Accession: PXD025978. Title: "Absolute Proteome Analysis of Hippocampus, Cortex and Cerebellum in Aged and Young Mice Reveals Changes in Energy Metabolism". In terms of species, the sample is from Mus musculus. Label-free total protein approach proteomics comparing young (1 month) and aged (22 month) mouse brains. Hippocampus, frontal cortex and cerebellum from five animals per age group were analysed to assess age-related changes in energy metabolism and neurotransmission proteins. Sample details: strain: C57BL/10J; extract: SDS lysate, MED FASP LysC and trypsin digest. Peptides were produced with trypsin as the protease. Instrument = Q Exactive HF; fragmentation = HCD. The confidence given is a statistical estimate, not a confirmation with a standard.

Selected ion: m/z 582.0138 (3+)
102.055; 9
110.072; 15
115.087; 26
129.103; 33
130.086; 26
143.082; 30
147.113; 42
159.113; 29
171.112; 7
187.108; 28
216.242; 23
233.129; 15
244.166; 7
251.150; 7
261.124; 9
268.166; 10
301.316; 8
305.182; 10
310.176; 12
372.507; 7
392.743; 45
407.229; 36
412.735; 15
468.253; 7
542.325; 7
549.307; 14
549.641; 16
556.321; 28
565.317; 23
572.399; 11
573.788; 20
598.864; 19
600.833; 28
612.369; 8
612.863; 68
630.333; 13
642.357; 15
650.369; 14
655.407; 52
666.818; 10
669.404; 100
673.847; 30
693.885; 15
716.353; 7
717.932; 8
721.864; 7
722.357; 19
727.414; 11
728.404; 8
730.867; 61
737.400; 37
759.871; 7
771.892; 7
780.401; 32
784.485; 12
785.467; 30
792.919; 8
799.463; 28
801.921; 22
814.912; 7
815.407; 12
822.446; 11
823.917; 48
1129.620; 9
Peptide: VLRTSGARGNVIIPYK
How sure: 90%
Not ruled out: none
Elemental formula: C78H134N24O21
Mass error: +2.3 ppm
Explained intensity: 28%
Precursor neutral mass: 1743.020 Da
Residues whose order the peaks leave open: V1-V11
Fragment assignments:
102.055; 9 <?>
110.072; 15 <?>
115.087; 26 <?>
129.103; 33 <y(1)-H2O>
130.086; 26 <y(1)-NH3>
143.082; 30 <?>
147.113; 42 <y(1)>
159.113; 29 <?>
171.112; 7 <?>
187.108; 28 <?>
216.242; 23 <?>
233.129; 15 <?>
244.166; 7 <?>
251.150; 7 <?>
261.124; 9 <?>
268.166; 10 <?>
301.316; 8 <?>
305.182; 10 <?>
310.176; 12 <y(2)>
372.507; 7 <?>
392.743; 45 <?>
407.229; 36 <y(3)>
412.735; 15 <?>
468.253; 7 <?>
542.325; 7 <?>
549.307; 14 <?>
549.641; 16 <?>
556.321; 28 <b(11)++>
565.317; 23 <?>
572.399; 11 <?>
573.788; 20 <?>
598.864; 19 <?>
600.833; 28 <?>
612.369; 8 <?>
612.863; 68 <b(12)++>
630.333; 13 <?>
642.357; 15 <?>
650.369; 14 <?>
655.407; 52 <?>
666.818; 10 <?>
669.404; 100 <b(13)++>
673.847; 30 <?>
693.885; 15 <?>
716.353; 7 <?>
717.932; 8 <b(14)++>
721.864; 7 <?>
722.357; 19 <?>
727.414; 11 <?>
728.404; 8 <?>
730.867; 61 <?>
737.400; 37 <?>
759.871; 7 <?>
771.892; 7 <?>
780.401; 32 <?>
784.485; 12 <?>
785.467; 30 <?>
792.919; 8 <?>
799.463; 28 <b(15)++>
801.921; 22 <?>
814.912; 7 <?>
815.407; 12 <?>
822.446; 11 <?>
823.917; 48 <?>
1129.620; 9 <?>